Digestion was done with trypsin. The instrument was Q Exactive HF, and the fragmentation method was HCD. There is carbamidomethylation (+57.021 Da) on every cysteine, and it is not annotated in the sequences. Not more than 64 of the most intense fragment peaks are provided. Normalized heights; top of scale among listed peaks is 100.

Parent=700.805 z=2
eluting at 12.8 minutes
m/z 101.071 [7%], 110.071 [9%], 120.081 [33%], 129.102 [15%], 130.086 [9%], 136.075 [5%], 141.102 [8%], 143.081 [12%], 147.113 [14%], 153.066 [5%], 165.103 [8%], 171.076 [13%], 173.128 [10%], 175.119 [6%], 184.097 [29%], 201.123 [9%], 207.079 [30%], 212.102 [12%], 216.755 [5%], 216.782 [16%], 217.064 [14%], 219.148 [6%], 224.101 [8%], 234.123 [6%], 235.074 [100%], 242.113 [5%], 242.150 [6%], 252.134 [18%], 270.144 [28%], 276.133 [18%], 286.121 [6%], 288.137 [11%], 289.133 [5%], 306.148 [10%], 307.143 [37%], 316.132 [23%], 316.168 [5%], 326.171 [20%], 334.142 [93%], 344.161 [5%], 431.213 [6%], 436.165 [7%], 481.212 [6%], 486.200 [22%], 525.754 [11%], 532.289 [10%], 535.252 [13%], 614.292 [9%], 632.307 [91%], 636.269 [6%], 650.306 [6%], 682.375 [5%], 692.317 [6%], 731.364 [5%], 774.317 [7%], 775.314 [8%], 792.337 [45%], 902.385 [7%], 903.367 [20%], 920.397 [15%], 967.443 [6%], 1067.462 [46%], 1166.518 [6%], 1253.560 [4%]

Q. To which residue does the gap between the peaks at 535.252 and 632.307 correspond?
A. Measured gap 97.055 versus residue mass 97.053: a match to proline (P).

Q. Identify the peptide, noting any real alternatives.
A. M(ox)SVFQCPK(succ)CK (prob. 90%)

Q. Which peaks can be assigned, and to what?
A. immonium Q 101.071; immonium F 120.081; y1-H2O 129.102; y1-NH3 130.086; y1 147.113; b2-CH4SO 171.076; a2 207.079; b2-H2O 217.064; b2 235.074; b3-CH4SO 270.144; internal FQ 276.133; y2-H2O 289.133; a3 306.148; y2 307.143; b3-H2O 316.132; internal PK(succ) 326.171; b3 334.142; internal FQC 436.165; b4 481.212; internal CPK(succ) 486.200; y3 535.252; y4-H2O 614.292; y4 632.307; y5-NH3 775.314; y5 792.337; y6-NH3 903.367; y6 920.397; y7 1067.462; y9 1253.560

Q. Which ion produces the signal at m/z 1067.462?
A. The peak at m/z 1067.462 belongs to y7, i.e. the last 7 residues (FQCPKCK), charge 1+.

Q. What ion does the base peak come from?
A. It is b2 at m/z 235.074: the first 2 residues (MS), charge 1+.

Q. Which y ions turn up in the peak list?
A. y1, y2, y3, y4, y5, y6, y7 and y9.

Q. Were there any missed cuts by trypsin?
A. No site was missed.